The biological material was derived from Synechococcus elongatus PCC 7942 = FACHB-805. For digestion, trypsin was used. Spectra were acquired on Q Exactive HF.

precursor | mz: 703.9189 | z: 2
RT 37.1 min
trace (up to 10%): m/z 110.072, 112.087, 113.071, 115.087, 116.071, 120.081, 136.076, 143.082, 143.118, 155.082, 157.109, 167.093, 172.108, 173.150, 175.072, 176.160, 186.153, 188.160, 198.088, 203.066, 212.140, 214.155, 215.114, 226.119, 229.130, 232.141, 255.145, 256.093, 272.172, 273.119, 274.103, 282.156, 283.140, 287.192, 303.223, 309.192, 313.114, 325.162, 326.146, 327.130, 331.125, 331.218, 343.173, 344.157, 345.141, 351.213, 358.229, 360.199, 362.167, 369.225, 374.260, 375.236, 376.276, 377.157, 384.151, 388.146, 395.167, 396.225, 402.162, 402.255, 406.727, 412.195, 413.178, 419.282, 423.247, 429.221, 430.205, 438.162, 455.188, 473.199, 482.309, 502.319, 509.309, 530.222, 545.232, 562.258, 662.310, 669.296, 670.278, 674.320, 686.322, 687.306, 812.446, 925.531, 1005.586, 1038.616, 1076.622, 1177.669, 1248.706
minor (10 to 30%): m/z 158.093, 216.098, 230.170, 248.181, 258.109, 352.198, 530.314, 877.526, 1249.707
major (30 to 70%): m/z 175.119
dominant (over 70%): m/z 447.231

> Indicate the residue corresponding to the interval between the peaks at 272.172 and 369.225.
Difference 97.053, in line with proline (P) (residue mass 97.053).

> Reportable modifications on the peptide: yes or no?
The answer is yes: a TMT 6/10/11-plex tag on the N-terminus.

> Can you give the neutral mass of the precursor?
The value is 1405.823 Da, the product of (m/z − 1.00728) and 2.

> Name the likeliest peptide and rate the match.
[+229.1629]-TAQPGQILPPR
Conf.: 99%

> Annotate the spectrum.
175.12 y1; 230.17 whole tag; 530.31 b3; 158.09 y1-NH3; 352.20 y3-NH3; 877.53 y8; 369.23 y3; 812.45 b6; 112.09 imm(R-NH3); 283.14 internal QPG; 402.26 b2; 331.22 b1; 925.53 b7; 1076.62 y10; 255.15 y2-NH3; 502.32 a3; 1038.62 b8; 303.22 a1; 157.11 y1-H2O; 396.23 internal PGQI; 482.31 y4; 374.26 a2; 351.21 y3-H2O; 1005.59 y9; 509.31 internal PGQIL; 272.17 y2

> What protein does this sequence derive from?
peptidylprolyl isomerase (Synpcc7942_1906, Q31LY3), residues 189 to 199.

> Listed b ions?
b1, b2, b3, b6, b7 and b8.

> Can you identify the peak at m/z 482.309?
For m/z 482.309, the assignment is y4: the last 4 residues (LPPR), charge 1+.

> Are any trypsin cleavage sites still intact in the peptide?
No missed cleavages.